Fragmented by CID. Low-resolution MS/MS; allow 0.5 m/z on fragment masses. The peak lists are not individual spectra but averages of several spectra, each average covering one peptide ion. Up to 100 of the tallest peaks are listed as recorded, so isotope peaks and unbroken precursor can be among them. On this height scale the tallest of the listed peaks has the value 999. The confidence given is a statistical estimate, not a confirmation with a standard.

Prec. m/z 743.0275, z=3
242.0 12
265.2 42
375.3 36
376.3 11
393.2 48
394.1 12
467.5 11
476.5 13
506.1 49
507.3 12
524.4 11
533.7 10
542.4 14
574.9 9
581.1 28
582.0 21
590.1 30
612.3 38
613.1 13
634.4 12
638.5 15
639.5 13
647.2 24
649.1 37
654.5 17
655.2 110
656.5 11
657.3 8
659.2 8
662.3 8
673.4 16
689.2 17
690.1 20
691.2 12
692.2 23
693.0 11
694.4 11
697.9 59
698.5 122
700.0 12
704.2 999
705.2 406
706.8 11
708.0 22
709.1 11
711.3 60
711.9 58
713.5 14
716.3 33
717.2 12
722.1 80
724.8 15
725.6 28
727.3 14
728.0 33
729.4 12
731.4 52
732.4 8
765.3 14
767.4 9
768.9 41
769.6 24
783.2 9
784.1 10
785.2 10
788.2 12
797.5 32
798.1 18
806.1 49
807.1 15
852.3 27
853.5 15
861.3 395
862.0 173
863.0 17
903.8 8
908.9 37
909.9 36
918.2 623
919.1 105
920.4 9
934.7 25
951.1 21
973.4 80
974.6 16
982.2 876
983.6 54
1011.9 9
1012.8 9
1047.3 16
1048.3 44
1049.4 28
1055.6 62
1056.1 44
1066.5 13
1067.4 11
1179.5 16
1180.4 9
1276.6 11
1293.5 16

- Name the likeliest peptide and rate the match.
  HWAANQGWDLNKDGQIQFV
Reliability: confident

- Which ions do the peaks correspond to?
  * 704.2 = b18+++
* 982.2 = b17++
* 918.2 = b16++
* 861.3 = b15++
* 655.2 = b17+++
* 1055.6 = b18++
* 711.3 = b12++
* 506.1 = y4
* 806.1 = y7
* 393.2 = y3
* 768.9 = b13++
* 590.1 = b10++
* 647.2 = b11++
* 708.0 = b6
* 951.1 = b8
* 690.1 = b6-H2O
* 807.1 = y7 13C
* 394.1 = y3 13C
* 507.3 = y4 13C
* 709.1 = b6 13C

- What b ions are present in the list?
  b6, b8, b10, b11, b12, b13, b15, b16, b17 and b18.

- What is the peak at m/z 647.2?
  The signal at m/z 647.2 corresponds to b11++, namely the first 11 residues (HWAANQGWDLN), charge 2+.